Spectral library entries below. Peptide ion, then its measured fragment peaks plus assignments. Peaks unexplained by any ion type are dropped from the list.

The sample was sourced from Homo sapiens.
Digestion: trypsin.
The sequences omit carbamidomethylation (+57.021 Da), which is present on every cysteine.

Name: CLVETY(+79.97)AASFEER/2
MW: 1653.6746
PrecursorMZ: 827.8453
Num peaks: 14
246.130 24 a(2)
373.192 100 b(3)
580.276 27 y(4)
603.274 18 b(5)
632.740 26 y(10)-18^2+
641.754 38 y(10)^2+
738.342 43 y(6)
747.820 18 y(12)^2+
818.838 22 precursor-18^2+
1052.415 20 y(8)
1153.438 18 y(9)
1264.504 18 y(10)-18
1265.476 40 y(10)-17
1282.496 43 y(10)
Estimated probability: 0.99